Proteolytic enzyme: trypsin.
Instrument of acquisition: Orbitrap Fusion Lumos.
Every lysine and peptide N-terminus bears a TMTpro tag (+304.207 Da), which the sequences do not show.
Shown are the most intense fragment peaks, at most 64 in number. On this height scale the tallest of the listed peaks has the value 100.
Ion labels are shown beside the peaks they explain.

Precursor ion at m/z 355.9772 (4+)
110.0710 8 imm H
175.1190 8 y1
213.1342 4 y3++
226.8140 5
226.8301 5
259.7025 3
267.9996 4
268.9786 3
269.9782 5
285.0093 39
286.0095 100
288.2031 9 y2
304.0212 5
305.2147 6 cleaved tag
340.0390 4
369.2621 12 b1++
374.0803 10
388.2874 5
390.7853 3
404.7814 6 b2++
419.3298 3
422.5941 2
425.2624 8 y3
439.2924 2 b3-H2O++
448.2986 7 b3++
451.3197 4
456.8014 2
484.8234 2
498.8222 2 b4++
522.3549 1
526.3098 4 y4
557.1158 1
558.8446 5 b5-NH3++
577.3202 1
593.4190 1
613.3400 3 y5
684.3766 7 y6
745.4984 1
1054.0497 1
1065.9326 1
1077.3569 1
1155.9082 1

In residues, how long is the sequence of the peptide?
The peptide has 7 residues.

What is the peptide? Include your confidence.
KASTHLR
Est. probability: 99%